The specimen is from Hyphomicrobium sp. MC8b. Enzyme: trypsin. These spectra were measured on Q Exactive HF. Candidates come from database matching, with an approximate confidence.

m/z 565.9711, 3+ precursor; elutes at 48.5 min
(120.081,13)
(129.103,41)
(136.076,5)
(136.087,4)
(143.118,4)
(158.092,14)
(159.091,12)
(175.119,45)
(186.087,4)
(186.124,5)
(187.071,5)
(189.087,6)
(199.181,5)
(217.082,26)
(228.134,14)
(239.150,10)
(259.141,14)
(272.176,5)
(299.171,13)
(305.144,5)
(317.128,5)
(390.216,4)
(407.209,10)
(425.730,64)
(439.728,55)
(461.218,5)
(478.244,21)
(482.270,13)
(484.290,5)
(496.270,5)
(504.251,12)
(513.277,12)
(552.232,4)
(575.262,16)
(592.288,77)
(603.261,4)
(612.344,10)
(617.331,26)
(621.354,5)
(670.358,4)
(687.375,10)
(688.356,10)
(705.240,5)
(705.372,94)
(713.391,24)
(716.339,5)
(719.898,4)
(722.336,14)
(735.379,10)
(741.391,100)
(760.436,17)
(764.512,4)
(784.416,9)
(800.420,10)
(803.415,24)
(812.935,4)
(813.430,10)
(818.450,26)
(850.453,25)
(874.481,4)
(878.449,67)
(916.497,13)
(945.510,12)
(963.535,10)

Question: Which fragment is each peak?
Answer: 741.391 [b7]; 705.372 [y6]; 592.288 [y5]; 878.449 [b8]; 439.728 [b8++]; 175.119 [y1]; 818.450 [y7]; 850.453 [a8]; 713.391 [a7]; 478.244 [y4]; 575.262 [y5-NH3]; 259.141 [y2-NH3]; 158.092 [y1-NH3]; 228.134 [int LN]; 299.171 [int LNA]; 513.277 [b5]; 407.209 [y3]; 612.344 [b6]; 784.416 [y13++]; 496.270 [b9++]; 317.128 [int NAM]; 484.290 [int EVRV]; 461.218 [y4-NH3]; 187.071 [int GE]; 670.358 [y11++]; 812.935 [y14++]; 719.898 [y12++]; 186.087 [int NA]

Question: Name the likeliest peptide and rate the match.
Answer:
  AGEVRVEHLLNAMTR | 99%

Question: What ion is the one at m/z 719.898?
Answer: The ion at m/z 719.898 is y12++, corresponding to the last 12 residues (VRVEHLLNAMTR), charge 2+.

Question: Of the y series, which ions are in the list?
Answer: y1, y3, y4, y5, y6, y7, y11, y12, y13 and y14.

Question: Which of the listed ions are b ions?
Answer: b5, b6, b7, b8 and b9.